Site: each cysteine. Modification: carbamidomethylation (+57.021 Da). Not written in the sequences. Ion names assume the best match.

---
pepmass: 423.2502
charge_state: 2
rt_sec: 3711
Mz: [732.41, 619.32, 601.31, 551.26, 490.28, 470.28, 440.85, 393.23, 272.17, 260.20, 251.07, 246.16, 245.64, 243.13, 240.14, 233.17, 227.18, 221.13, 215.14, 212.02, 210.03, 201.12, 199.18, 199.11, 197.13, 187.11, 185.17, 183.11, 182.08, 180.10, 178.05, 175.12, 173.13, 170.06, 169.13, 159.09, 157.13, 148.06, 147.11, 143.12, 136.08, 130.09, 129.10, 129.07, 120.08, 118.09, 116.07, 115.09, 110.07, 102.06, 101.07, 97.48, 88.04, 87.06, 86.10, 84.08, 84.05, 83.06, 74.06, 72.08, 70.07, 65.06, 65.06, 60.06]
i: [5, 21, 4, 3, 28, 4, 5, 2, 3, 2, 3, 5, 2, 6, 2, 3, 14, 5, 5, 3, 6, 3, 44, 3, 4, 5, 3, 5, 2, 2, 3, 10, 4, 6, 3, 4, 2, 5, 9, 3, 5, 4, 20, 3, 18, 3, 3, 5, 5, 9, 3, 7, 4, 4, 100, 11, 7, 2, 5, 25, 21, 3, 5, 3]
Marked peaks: y1 (175.12) | y2 (246.16) | y3 (393.23) | y4 (490.28) | y4^2+ (245.64) | y5 (619.32) | y6 (732.41) | b2 (227.18) | y5-18 (601.31) | a2 (199.18) | int(IE-28) (215.14) | int(IE) (243.13) | imm P (70.07) | imm E-18 (84.05) | imm L/I (86.10) | imm E (102.06) | imm F (120.08)
Sequence: IIEPFAR - high
Modified residues: none; Chemical formula: C40H64N10O10; Calculated monoisotopic mass: 844.4807 Da; Precursor mass error: +6.1 ppm; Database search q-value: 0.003; Order not shown by the fragments: none

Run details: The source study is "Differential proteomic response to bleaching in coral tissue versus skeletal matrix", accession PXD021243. The sample: organism: Montipora capitata; material: skeletal matrix; treatment: non-bleached. Digestion: trypsin. MS2 spectra: HCD, acquired on Q Exactive.